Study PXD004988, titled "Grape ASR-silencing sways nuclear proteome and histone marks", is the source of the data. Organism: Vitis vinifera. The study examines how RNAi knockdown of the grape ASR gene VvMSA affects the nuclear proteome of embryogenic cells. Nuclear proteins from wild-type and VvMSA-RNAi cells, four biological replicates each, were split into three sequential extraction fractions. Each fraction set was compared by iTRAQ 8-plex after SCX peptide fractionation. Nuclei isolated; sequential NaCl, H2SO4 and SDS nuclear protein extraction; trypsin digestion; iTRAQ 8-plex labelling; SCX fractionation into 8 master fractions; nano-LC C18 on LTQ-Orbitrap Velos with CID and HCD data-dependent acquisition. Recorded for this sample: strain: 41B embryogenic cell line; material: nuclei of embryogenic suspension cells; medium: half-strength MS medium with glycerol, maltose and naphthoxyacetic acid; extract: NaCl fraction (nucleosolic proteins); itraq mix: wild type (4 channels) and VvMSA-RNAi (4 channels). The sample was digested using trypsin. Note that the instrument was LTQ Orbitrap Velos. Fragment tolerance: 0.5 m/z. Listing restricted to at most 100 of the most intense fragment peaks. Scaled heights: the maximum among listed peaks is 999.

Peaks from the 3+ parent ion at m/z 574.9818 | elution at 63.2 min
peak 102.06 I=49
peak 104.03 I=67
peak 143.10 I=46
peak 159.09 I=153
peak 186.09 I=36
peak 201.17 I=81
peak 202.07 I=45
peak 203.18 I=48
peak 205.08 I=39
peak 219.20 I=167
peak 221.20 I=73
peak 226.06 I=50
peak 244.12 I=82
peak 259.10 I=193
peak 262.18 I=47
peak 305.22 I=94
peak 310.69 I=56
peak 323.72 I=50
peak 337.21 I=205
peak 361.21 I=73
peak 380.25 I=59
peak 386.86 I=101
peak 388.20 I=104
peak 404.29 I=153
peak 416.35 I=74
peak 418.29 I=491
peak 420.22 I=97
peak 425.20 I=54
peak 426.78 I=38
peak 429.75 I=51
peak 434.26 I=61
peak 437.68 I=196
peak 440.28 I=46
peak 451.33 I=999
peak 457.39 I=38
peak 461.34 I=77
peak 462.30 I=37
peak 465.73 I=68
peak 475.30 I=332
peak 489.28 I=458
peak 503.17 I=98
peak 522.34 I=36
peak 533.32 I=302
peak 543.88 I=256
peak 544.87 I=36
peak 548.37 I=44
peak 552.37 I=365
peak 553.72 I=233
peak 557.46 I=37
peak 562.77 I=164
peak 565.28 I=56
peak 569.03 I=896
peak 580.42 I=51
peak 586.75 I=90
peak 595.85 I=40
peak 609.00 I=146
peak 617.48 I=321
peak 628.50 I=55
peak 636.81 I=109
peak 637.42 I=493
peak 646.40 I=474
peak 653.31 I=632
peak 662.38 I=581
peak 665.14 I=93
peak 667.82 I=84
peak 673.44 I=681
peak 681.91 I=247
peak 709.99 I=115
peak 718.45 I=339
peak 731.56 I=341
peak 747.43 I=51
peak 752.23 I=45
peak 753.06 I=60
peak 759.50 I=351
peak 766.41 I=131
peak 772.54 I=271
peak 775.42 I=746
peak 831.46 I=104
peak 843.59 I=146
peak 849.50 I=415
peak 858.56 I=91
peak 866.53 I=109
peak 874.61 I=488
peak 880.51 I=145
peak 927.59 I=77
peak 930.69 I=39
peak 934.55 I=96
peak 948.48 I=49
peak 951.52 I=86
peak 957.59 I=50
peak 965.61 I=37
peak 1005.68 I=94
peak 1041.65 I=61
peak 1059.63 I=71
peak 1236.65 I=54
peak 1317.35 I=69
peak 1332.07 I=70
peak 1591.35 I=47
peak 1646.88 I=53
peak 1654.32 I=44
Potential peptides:
- [iTRAQ8plex]-DIELVMTQAGVSR (0.99)
Elemental formula: C66[13C]7H127N20[15N]O24S
Backbone bonds with an ion: 11 of 12
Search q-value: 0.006
From protein: NAC-A/B domain-containing protein (VitviT2T_020107, A0ABY9D2U3)
Location: 167-179
Organism: Vitis vinifera
Measured neutral mass: 1721.924 Da
Order not shown by the fragments: S12-R13
Peak identities: 104.03 is M immonium, 244.12 is y2-H2O+, 262.18 is y2+, 361.21 is y3+, 416.35 is y8-H2O++, 418.29 is y4+, 420.22 is b1+, 425.20 is y8++, 489.28 is y5+, 503.17 is b6++, 522.34 is y10-H2O++, 533.32 is b2+, 553.72 is b7++, 569.03 is precursor-H2O+++, 586.75 is y11-H2O++, 595.85 is y11++, 609.00 is b8-H2O++, 617.48 is y6+, 653.31 is b9++, 662.38 is b3+, 681.91 is b10++, 718.45 is y7+, 731.56 is b11++, 766.41 is b12-H2O++ or b12-NH3++, 831.46 is y8-H2O+, 849.50 is y8+, 874.61 is b5+, 948.48 is y9+, 1005.68 is b6+